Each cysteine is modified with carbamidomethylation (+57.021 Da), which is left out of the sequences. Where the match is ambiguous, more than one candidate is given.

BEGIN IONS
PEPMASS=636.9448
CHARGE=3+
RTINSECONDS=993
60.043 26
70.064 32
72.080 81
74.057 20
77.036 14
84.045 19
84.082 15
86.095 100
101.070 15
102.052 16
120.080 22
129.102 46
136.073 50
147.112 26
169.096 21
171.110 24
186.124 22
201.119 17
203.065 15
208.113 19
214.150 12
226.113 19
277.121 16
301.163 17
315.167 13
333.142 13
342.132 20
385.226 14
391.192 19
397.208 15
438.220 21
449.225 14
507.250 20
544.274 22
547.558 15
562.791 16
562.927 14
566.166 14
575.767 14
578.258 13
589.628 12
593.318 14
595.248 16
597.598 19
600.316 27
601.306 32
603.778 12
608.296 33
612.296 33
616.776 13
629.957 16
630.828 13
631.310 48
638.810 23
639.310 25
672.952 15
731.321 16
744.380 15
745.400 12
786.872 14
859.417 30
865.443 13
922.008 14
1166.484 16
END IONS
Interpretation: GKEWVGYDDDISFSYK
Assignment confidence: 90%
Close rivals: nothing close
Modifications: none
Formula: C88H121N19O29
Calculated monoisotopic mass: 1907.8578 Da
Explained intensity: 43%
Order not fixed by the main ion series: G1-K2, W4-V5, G6-D9, S14-Y15
Peaks accounted for: 86.095 L/I immonium, 72.080 V immonium, 136.073 Y immonium, 631.310 y5, 129.102 y1-H2O, 859.417 y7, 600.316 b5, 147.112 y1, 60.043 S immonium, 120.080 F immonium, 544.274 y4, 186.124 b2, 169.096 b2-NH3, 84.045 E-H2O immonium, 84.082 K-NH3 immonium, 744.380 y6, 397.208 y3, 315.167 b3

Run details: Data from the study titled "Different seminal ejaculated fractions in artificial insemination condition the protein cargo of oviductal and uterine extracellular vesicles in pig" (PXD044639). This one is from Sus scrofa domesticus. Experimental condition: strain: Large White x Landrace crossbred sows; time: day 6 after onset of estrus or insemination; method: Agilent 6550 Q-TOF, reversed-phase C18, positive ESI, auto MS/MS. Proteolysis: trypsin. The experiment used CID for fragmentation.